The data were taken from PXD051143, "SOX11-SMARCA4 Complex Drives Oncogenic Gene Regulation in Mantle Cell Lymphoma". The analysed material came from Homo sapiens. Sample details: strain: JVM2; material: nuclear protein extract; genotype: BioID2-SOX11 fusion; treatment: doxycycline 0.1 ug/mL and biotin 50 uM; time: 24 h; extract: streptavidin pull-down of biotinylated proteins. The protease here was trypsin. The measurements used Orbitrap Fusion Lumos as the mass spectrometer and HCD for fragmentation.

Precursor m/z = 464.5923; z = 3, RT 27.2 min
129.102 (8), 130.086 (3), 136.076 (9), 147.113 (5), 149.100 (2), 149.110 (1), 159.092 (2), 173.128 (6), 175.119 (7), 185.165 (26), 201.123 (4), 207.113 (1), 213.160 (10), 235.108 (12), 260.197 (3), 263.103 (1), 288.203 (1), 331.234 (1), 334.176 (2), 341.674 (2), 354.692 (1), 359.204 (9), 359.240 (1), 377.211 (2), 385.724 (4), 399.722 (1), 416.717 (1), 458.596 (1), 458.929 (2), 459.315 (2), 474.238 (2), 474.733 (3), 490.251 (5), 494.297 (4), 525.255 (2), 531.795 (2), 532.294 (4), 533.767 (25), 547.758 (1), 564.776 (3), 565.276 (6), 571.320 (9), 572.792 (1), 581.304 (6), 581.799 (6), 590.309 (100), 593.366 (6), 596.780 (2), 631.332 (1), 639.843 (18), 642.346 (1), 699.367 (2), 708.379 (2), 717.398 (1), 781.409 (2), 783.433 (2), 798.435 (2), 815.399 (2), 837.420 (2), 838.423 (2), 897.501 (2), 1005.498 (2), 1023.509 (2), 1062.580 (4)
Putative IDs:
* LVLSFDEEKRR | near certain
Mods: none
Elemental formula: C61H102N18O19
Calculated mass: 1390.7569 Da
Error: -1.3 ppm
Matched intensity: 67%
Backbone bonds with an ion: 8 of 10
Source protein: Nucleolar protein 12 (NOL12, Q9UGY1)
Observed mass: 1390.755 Da
Order taken from the database: K9-R10
Ions assigned: {"y9^2+": 590.309, "a2": 185.165, "y8^2+": 533.767, "y10^2+": 639.843, "internal SF": 235.108, "b2": 213.160, "y5^2+": 359.204, "y1": 175.119, "y9-NH3^2+": 581.799, "y9-H2O^2+": 581.304, "internal LS-CO": 173.128, "y7^2+": 490.251, "internal LS": 201.123, "y8-NH3^2+": 525.255, "y6-NH3": 815.399, "y3": 459.315, "y6^2+": 416.717, "y5": 717.398, "internal SF-CO": 207.113, "y10-NH3^2+": 631.332, "internal FD": 263.103}